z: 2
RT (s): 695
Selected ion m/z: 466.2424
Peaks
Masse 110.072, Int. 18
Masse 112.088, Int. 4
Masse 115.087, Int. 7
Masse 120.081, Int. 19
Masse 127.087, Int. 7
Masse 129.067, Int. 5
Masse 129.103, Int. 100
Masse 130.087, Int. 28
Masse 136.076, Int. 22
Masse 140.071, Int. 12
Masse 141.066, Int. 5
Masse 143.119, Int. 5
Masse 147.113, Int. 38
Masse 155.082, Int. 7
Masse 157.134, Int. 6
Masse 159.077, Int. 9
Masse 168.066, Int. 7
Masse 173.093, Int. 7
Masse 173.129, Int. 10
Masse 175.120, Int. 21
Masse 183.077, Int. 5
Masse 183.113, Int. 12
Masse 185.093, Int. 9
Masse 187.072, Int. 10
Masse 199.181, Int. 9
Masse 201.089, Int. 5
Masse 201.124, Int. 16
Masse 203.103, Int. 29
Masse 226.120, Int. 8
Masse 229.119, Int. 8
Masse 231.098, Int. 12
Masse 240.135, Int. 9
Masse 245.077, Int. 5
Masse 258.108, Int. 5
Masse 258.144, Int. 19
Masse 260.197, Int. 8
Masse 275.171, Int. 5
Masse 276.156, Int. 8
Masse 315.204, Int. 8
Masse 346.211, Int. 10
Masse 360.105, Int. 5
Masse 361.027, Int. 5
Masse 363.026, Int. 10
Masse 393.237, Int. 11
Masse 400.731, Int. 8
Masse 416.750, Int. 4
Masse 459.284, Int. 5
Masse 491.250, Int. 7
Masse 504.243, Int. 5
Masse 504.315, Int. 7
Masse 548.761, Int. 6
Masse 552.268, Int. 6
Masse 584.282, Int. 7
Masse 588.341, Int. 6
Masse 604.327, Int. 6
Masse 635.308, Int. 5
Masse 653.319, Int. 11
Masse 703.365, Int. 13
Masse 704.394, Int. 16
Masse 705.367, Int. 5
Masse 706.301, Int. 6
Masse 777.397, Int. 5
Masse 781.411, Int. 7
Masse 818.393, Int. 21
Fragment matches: 147.113 y1 +K, 275.171 y2 +Q, 346.211 y3 +A, 588.341 y5 +EI, 703.365 y6 +D, 818.393 y7 +D, 229.119 b2 +LD, 129.103 y1-H2O, 130.087 y1-NH3, 258.144 y2-NH3, 201.124 a2, 360.105 internal DDE
Sequence: LDDEIAQK [99%]
Modifications: none; Formula: C39H66N10O16; Calculated monoisotopic mass: 930.4658 Da; Share of listed intensity explained: 37%; Bonds covered: 6 of 7; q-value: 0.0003; Source protein: Myosin-11 (MYH11, P35749); Location: 1099-1106; Protein's organism: Homo sapiens; Order taken from the database: E4-I5

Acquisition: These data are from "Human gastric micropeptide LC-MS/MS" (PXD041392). The sample material stems from Homo sapiens. The peptides come from proteins digested with trypsin. Acquisition instrument: Orbitrap Fusion Lumos.